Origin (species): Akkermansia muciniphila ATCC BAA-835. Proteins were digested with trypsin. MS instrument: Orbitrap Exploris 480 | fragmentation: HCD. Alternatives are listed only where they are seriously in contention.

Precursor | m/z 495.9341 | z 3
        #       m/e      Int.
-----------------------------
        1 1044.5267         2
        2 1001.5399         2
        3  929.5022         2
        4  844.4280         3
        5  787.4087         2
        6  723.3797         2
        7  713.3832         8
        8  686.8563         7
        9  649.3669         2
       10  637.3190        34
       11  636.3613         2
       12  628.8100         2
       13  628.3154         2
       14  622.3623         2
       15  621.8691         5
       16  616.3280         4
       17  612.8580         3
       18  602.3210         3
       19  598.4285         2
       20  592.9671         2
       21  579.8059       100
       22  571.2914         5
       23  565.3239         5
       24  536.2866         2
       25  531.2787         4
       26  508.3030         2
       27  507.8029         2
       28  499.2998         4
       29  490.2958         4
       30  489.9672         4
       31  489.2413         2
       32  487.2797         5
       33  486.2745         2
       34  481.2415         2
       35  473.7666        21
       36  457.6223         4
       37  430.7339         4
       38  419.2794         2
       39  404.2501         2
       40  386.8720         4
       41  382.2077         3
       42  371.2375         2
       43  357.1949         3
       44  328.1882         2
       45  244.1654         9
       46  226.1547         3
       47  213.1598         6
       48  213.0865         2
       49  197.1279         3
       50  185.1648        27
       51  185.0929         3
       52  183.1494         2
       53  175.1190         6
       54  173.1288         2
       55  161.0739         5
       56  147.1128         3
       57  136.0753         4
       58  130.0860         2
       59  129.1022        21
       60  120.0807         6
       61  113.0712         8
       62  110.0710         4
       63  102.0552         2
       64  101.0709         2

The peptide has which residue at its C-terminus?
R, arginine.

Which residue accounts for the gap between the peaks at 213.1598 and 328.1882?
A difference of 115.0284 is observed; it matches aspartate (D), residue mass 115.0269.

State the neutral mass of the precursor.
In daltons, 1484.780, from (m/z − 1.00728) × 3.

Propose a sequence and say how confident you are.
LVDPDCQLVRTAR
Reliability: very strong, 99%

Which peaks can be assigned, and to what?
101.0709 (imm Q); 175.1190 (y1); 185.0929 (DP-28 internal); 185.1648 (a2); 213.0865 (DP internal); 213.1598 (b2); 328.1882 (b3); 386.8720 (y10(3+)); 473.7666 (y8(2+)); 486.2745 (y4-17); 531.2787 (y9(2+)); 571.2914 (y10-17(2+)); 579.8059 (y10(2+)); 628.3154 (y11-18(2+)); 628.8100 (y11-17(2+)); 637.3190 (y11(2+)); 686.8563 (y12(2+)); 929.5022 (y8-17); 1044.5267 (y9-17)